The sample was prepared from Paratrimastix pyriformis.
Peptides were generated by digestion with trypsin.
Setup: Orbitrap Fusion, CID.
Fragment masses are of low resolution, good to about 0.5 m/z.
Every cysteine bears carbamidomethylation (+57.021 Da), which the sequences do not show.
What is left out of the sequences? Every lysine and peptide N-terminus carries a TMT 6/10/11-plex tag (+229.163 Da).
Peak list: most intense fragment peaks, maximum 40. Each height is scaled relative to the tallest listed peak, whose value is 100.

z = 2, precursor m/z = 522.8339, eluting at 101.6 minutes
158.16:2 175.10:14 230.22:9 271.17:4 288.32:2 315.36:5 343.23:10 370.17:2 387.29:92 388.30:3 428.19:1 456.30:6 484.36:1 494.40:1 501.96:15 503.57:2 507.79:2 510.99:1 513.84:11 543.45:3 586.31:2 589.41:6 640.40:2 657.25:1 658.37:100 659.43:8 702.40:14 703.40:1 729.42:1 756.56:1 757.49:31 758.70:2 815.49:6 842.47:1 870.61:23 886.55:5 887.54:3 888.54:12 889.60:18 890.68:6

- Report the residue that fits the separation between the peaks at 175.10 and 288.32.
  The two peaks differ by 113.22; this matches leucine or isoleucine (L/I), residue mass 113.08.

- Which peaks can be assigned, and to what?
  {"175.10": "y1 +R", "288.32": "y2 +I", "387.29": "y3 +V", "589.41": "y5 +SD", "702.40": "y6 +L", "343.23": "b1 +L", "456.30": "b2 +L", "543.45": "b3 +S", "658.37": "b4 +D", "757.49": "b5 +V", "870.61": "b6 +I", "158.16": "y1-NH3", "271.17": "y2-NH3", "640.40": "b4-H2O", "315.36": "a1", "513.84": "parent-H2O^2", "388.30": "y3 isotope", "659.43": "b4 isotope", "703.40": "y6 isotope"}

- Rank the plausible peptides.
  LLSDVIR 0.99